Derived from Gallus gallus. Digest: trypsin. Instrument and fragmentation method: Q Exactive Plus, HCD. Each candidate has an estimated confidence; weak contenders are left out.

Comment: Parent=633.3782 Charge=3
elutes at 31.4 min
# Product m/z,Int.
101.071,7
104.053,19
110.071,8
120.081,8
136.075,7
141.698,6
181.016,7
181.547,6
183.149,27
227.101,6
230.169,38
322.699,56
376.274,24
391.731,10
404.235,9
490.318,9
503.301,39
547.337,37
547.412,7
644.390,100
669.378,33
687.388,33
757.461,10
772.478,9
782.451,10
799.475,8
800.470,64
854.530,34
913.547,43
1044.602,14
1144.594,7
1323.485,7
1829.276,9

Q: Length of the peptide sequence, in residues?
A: Number of residues: 14.

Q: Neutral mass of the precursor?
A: 1897.113 Da, the result of (m/z minus 1.00728) times 3.

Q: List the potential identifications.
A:
1. [TMT6plex]-SSVPSLLMPLPGNK[TMT6plex]: confident

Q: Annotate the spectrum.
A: 644.390 [y4], 800.470 [b6], 322.699 [y4++], 913.547 [b7], 503.301 [b3], 230.169 [tag ion], 547.337 [y3], 854.530 [y6], 669.378 [b5-H2O], 687.388 [b5], 376.274 [y1], 104.053 [imm(M)], 1044.602 [b8], 782.451 [b6-H2O], 772.478 [a6], 404.235 [b2], 490.318 [y2]

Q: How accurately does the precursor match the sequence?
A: m/z calculated: 633.3777. Resulting error: +0.8 ppm.